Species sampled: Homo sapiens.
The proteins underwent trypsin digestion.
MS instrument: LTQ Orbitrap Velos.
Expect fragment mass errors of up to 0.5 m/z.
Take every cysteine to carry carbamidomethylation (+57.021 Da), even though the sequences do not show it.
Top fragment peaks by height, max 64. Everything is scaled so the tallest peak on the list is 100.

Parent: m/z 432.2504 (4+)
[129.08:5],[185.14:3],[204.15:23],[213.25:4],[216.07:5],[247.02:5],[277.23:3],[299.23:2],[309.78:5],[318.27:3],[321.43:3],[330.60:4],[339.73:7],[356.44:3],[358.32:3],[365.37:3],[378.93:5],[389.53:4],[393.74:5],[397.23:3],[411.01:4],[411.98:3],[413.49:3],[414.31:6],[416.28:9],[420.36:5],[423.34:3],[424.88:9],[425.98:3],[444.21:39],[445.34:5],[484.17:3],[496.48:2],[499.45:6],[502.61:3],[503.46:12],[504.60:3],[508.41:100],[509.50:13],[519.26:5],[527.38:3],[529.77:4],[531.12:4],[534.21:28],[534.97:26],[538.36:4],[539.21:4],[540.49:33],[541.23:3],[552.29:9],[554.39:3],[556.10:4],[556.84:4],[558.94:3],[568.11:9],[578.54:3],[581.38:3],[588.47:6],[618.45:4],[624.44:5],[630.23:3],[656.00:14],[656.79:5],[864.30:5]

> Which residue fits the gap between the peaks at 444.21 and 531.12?
The step is 86.91; serine (S) has residue mass 87.03 and matches it.

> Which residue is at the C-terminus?
K, that is, lysine.

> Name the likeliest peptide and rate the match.
AEKDSKPIKVTLPDGK
Confidence in the match: very strong

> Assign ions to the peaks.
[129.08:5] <?>,[185.14:3] <?>,[204.15:23] <y2>,[213.25:4] <?>,[216.07:5] <?>,[247.02:5] <?>,[277.23:3] <?>,[299.23:2] <?>,[309.78:5] <?>,[318.27:3] <?>,[321.43:3] <?>,[330.60:4] <?>,[339.73:7] <?>,[356.44:3] <?>,[358.32:3] <?>,[365.37:3] <?>,[378.93:5] <?>,[389.53:4] <?>,[393.74:5] <?>,[397.23:3] <?>,[411.01:4] <?>,[411.98:3] <?>,[413.49:3] <?>,[414.31:6] <?>,[416.28:9] <y4>,[420.36:5] <?>,[423.34:3] <?>,[424.88:9] <?>,[425.98:3] <?>,[444.21:39] <b4>,[445.34:5] <b4 iso1>,[484.17:3] <?>,[496.48:2] <?>,[499.45:6] <?>,[502.61:3] <?>,[503.46:12] <y14-H2O³⁺ or a5>,[504.60:3] <?>,[508.41:100] <b14³⁺>,[509.50:13] <?>,[519.26:5] <?>,[527.38:3] <?>,[529.77:4] <?>,[531.12:4] <b5>,[534.21:28] <y10²⁺>,[534.97:26] <?>,[538.36:4] <?>,[539.21:4] <?>,[540.49:33] <?>,[541.23:3] <?>,[552.29:9] <y15³⁺>,[554.39:3] <?>,[556.10:4] <?>,[556.84:4] <?>,[558.94:3] <?>,[568.11:9] <?>,[578.54:3] <?>,[581.38:3] <?>,[588.47:6] <?>,[618.45:4] <?>,[624.44:5] <?>,[630.23:3] <y6>,[656.00:14] <b12²⁺>,[656.79:5] <?>,[864.30:5] <?>

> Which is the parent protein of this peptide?
Threonine--tRNA ligase 1, cytoplasmic (TARS1, P26639), residues 76 to 91.